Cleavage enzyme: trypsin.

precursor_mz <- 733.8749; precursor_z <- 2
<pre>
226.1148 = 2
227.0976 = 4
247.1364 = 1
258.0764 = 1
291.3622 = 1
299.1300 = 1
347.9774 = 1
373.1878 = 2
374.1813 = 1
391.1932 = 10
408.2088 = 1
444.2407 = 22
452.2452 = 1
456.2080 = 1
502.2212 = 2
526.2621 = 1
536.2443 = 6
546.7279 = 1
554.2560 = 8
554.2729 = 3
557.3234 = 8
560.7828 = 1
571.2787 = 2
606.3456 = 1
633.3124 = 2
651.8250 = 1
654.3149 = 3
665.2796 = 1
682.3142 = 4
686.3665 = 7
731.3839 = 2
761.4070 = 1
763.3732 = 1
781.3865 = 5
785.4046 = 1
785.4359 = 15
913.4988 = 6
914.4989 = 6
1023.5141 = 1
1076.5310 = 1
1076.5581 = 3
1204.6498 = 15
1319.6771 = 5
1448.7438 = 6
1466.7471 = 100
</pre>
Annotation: 373.19 is b3-H2O; 391.19 is b3; 444.24 is y4; 526.26 is a4; 536.24 is b4-H2O; 554.26 is b4; 557.32 is y5; 560.78 is b9++; 651.83 is b11-H2O++; 665.28 is b5-NH3; 682.31 is b5; 686.37 is y6; 763.37 is b6-H2O; 781.39 is b6; 785.44 is y7; 913.50 is y8; 914.50 is y8 iso1; 1023.51 is b8; 1076.56 is y9; 1204.65 is y10; 1319.68 is y11; 1466.75 is p
What it could be:
* FDKYQVELPEAK - 0.99
Elemental formula: C68H103N15O21
Calculated monoisotopic mass: 1465.7453 Da
Precursor error: -6.8 ppm
Cleavages seen: 9 of 11
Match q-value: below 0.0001
Order taken from the database: E10-K12